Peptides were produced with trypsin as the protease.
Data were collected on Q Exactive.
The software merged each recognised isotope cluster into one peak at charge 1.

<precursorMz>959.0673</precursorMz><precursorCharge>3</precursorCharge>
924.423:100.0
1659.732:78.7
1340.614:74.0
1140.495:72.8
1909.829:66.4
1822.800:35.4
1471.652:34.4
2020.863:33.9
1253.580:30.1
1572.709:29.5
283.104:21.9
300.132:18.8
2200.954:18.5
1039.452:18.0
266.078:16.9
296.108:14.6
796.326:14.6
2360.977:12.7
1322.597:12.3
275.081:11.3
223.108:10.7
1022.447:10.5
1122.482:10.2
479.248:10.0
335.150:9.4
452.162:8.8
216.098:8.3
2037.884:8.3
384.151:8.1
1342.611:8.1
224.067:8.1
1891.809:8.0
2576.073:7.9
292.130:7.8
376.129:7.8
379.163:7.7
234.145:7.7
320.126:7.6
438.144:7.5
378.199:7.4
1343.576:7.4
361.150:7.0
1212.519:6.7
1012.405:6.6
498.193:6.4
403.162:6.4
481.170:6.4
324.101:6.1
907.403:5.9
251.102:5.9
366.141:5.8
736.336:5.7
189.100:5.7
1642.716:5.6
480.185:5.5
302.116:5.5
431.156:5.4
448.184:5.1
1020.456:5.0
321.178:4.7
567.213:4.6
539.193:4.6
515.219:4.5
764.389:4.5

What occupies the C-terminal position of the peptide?
The residue is lysine (K).

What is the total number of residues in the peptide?
Peptide length = 25 residues.

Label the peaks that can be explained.
mz,ion
234.145,y2
321.178,y3
378.199,y4
479.248,y5
764.389,y7
924.423,y8
1039.452,y9
1140.495,y10
1253.580,y11
1340.614,y12
1471.652,y13
736.336,y13++
1572.709,y14
1659.732,y15
1822.800,y16
1909.829,y17
2037.884,y18
2200.954,y19
2360.977,y20
2576.073,y22
300.132,b3
515.219,b5
907.403,y8-NH3
1122.482,y10-H2O
1322.597,y12-H2O
1642.716,y15-NH3
1891.809,y17-H2O
2020.863,y18-NH3
1343.576,y23-H2O++
283.104,b3-NH3
384.151,b4-NH3
498.193,b5-NH3
216.098,int TN
223.108,int SY-CO
251.102,int SY
275.081,int NC[+57.0215]
292.130,int YQ
296.108,int C[+57.0215]Y-CO
302.116,int STM-H2O
320.126,int STM
324.101,int C[+57.0215]Y
361.150,int YQS-H2O
376.129,int TNC[+57.0215]
379.163,int YQS
438.144,int NC[+57.0215]Y
452.162,int C[+57.0215]YQ
539.193,int TNC[+57.0215]Y

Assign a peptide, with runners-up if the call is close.
NGQTNC[+57.0215]YQSYSTMSITDC[+57.0215]RETGSSK
Certainty: high
Close rivals: nothing close

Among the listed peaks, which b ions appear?
b3 and b5.